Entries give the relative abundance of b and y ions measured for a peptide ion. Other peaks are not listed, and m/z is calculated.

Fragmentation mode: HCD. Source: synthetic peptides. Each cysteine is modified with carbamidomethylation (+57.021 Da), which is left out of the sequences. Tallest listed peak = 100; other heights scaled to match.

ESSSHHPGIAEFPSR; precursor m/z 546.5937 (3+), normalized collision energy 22
(175.119,3) <y_1>
(180.106,3) <y_3++>
(217.082,8) <b_2>
(253.640,5) <y_4++>
(262.151,1) <y_2>
(333.136,1) <b_6++>
(353.680,4) <y_6++>
(359.204,22) <y_3>
(410.173,10) <b_8++>
(410.222,2) <y_7++>
(466.715,28) <b_9++>
(487.259,100) <y_9++>
(502.233,26) <b_10++>
(506.272,24) <y_4>
(555.788,6) <y_10++>
(566.755,21) <b_11++>
(624.318,9) <y_11++>
(635.315,27) <y_5>
(640.289,13) <b_12++>
(665.264,28) <b_6>
(667.834,4) <y_12++>
(706.352,34) <y_6>
(711.350,35) <y_13++>
(754.866,7) <y_14++>
(876.457,3) <y_8>
(932.422,2) <b_9>
(973.510,4) <y_9>

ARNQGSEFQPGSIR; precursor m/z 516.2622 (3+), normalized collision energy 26
(175.119,2) <y_1>
(265.158,22) <y_5++>
(288.203,1) <y_2>
(372.175,4) <b_7++>
(432.257,5) <y_4>
(445.709,6) <b_8++>
(470.247,3) <b_4>
(509.739,4) <b_9++>
(527.268,3) <b_5>
(529.309,100) <y_5>
(614.300,6) <b_6>
(657.368,8) <y_6>
(743.343,39) <b_7>
(804.436,4) <y_7>
(890.411,13) <b_8>
(1018.470,9) <b_9>

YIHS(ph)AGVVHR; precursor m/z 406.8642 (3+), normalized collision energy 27
(156.593,12) <y_2++>
(175.119,40) <y_1>
(206.127,28) <y_3++>
(255.661,5) <y_4++>
(277.155,8) <b_2>
(284.172,5) <y_5++>
(312.178,68) <y_2>
(319.690,3) <y_6++>
(403.189,3) <y_7++>
(411.246,100) <y_3>
(414.214,15) <b_3>
(471.719,52) <y_8++>
(510.315,10) <y_4>
(528.261,8) <y_9++>
(567.336,10) <y_5>
(638.373,12) <y_6>
(709.271,25) <b_6>
(805.372,7) <y_7>
(808.339,9) <b_7>

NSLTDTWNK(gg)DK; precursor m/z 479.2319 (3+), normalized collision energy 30
(147.113,17) <y_1>
(202.082,25) <b_2>
(252.642,2) <y_3++>
(262.140,28) <y_2>
(309.664,4) <y_4++>
(315.166,17) <b_3>
(402.704,6) <y_5++>
(416.214,8) <b_4>
(453.227,8) <y_6++>
(504.278,50) <y_3>
(510.741,4) <y_7++>
(531.241,5) <b_5>
(617.807,2) <y_9++>
(618.321,100) <y_4>
(632.289,6) <b_6>
(661.323,5) <y_10++>
(804.400,31) <y_5>
(905.448,21) <y_6>
(1020.474,15) <y_7>
(1121.522,9) <y_8>

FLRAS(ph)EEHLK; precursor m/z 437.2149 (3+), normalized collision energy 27
(147.113,29) <y_1>
(199.132,10) <y_3++>
(209.134,7) <b_3++>
(244.653,3) <b_4++>
(260.197,27) <y_2>
(261.160,8) <b_2>
(263.653,19) <y_4++>
(328.174,2) <y_5++>
(397.256,25) <y_3>
(417.261,8) <b_3>
(488.298,5) <b_4>
(525.242,56) <y_8++>
(581.784,100) <y_9++>
(655.341,4) <y_5>
(784.339,2) <b_6>
(913.382,4) <b_7>

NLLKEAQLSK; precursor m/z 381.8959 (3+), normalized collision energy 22
(147.113,5) <y_1>
(174.118,2) <y_3++>
(228.134,12) <b_2>
(234.145,9) <y_2>
(238.147,1) <y_4++>
(341.218,2) <b_3>
(347.229,19) <y_3>
(402.235,32) <y_7++>
(458.777,100) <y_8++>
(475.287,5) <y_4>
(515.319,20) <y_9++>
(546.325,5) <y_5>
(675.367,22) <y_6>
(803.462,3) <y_7>

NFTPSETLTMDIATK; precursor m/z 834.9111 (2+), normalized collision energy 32
(147.113,12) <y_1>
(248.160,12) <y_2>
(262.119,79) <b_2>
(319.198,14) <y_3>
(363.166,34) <b_3>
(432.282,16) <y_4>
(547.309,14) <y_5>
(653.832,25) <y_12++>
(678.349,14) <y_6>
(704.355,10) <y_13++>
(779.397,31) <y_7>
(890.425,1) <b_8>
(892.481,19) <y_8>
(993.529,26) <y_9>
(1122.571,12) <y_10>
(1209.603,30) <y_11>
(1306.656,100) <y_12>
(1407.704,13) <y_13>

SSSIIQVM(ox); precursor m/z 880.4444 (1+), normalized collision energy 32
(166.053,81) <y_1>
(175.071,5) <b_2>
(262.103,32) <b_3>
(265.122,100) <y_2>
(393.180,31) <y_3>
(488.271,44) <b_5>
(506.264,23) <y_4>
(616.330,12) <b_6>
(715.398,12) <b_7>

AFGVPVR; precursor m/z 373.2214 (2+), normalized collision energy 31
(175.119,24) <y_1>
(219.113,15) <b_2>
(274.187,2) <y_2>
(276.134,16) <b_3>
(371.240,50) <y_3>
(470.309,5) <y_4>
(527.330,100) <y_5>
(674.398,6) <y_6>

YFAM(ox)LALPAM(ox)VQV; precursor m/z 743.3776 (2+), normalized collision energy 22
(118.086,1) <y_1>
(246.145,19) <y_2>
(311.139,2) <b_2>
(345.213,8) <y_3>
(382.176,2) <b_3>
(492.249,3) <y_4>
(529.212,4) <b_4>
(642.296,8) <b_5>
(660.339,100) <y_6>
(713.333,34) <b_6>
(773.423,19) <y_7>
(826.417,67) <b_7>
(844.460,4) <y_8>
(923.470,1) <b_8>
(957.544,2) <y_9>
(994.507,6) <b_9>
(1141.542,13) <b_10>
(1240.610,11) <b_11>

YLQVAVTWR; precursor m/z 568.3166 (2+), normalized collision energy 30
(175.119,8) <y_1>
(277.155,28) <b_2>
(361.198,6) <y_2>
(405.213,35) <b_3>
(430.243,5) <y_7++>
(462.246,32) <y_3>
(504.282,6) <b_4>
(561.314,31) <y_4>
(575.319,2) <b_5>
(632.352,94) <y_5>
(731.420,88) <y_6>
(859.478,100) <y_7>
(972.562,7) <y_8>